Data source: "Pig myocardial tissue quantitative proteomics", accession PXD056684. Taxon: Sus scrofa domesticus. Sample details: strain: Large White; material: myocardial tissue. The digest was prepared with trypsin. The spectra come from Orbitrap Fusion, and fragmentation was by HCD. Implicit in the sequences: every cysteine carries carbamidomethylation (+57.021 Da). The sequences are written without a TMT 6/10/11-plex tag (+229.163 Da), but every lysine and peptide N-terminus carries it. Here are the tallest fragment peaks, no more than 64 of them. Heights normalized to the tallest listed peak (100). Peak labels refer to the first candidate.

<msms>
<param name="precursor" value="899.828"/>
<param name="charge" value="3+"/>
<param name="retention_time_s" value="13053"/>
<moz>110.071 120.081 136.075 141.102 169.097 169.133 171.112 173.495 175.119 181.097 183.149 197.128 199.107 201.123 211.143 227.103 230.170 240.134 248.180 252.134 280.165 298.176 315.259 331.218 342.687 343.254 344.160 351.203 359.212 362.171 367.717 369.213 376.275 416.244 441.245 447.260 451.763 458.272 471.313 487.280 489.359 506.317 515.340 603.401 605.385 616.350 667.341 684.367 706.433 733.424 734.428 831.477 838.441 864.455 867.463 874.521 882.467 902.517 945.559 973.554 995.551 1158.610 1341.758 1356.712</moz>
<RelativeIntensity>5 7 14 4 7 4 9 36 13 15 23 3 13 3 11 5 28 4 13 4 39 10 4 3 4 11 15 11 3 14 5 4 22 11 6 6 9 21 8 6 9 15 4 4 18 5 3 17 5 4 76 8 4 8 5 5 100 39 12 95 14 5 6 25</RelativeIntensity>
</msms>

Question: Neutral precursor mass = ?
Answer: 2696.462 Da, calculated as (m/z − 1.00728) × 3.

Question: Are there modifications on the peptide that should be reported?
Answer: No, none to report.

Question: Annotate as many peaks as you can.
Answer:
y1 +R	175.119
y4 +PVS	458.272
y6 +PE	684.367
y6^2	342.687
y8 +PT	882.467
y9 +I	995.551
y10 +Y	1158.610
y12 +PT	1356.712
b1 +L	343.254
b2 +Y	506.317
b3 +V	605.385
b4 +E	734.428
b5 +P	831.477
b6 +A	902.517
b7 +A	973.554
b11	1341.758
y4-NH3	441.245
y6-NH3	667.341
y8-H2O	864.455
a1	315.259
a4	706.433
a6	874.521
a7	945.559
int. PA-CO	141.102
int. PA	169.097
int. PV-CO	169.133
int. PT-CO	171.112
int. PT-H2O	181.097
int. PL-CO	183.149
int. PV	197.128
int. PT	199.107
int. LS	201.123
int. PL	211.143
int. EP	227.103
int. PAA	240.134
int. PLS-H2O	280.165
int. PLS	298.176
int. PTY-H2O	344.160
int. PTY	362.171
int. APLS	369.213
immonium Y	136.075
tag ion	230.170

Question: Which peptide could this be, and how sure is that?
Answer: LYVEPAAPLSAPTYIPTPEPVSR
P(correct): 99%

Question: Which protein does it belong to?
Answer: Titin (A0A8D0P1X1), residues 1334 to 1356 (other genes whose proteins hold it: 31).

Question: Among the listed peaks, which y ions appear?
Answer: y1, y4, y6, y8, y9, y10 and y12.